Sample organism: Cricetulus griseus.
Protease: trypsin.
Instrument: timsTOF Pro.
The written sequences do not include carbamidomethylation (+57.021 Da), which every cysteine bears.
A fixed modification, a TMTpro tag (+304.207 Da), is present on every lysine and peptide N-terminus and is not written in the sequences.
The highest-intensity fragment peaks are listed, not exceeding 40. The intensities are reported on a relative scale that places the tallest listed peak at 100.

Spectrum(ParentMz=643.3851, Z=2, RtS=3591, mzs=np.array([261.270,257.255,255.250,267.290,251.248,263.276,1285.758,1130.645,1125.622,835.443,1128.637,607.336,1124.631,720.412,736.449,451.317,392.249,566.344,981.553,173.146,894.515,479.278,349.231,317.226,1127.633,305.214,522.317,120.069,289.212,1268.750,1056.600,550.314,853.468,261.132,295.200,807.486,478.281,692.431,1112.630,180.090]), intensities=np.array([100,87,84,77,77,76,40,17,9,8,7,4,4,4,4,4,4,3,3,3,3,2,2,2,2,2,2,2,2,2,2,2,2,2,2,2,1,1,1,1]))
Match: SSAGLDK
Estimated confidence: 0.90
Also possible: nothing close
PTMs: only the fixed ones | Molecular formula: C43[13C]14H98N10[15N]4O18 | Monoisotopic mass: 1284.7535 Da | Precursor mass error: +1.7 ppm | Explained intensity: 13% | Bonds covered: 6 of 6 | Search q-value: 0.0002 | Precursor neutral mass: 1284.756 Da | Order taken from the database: none
Fragment ions: 305.214 tag ion | 392.249 b1 | 451.317 y1 | 479.278 b2 | 522.317 a3 | 550.314 b3 | 566.344 y2 | 607.336 b4 | 720.412 b5 | 736.449 y4 | 807.486 y5 | 835.443 b6 | 894.515 y6 | 1285.758 precursor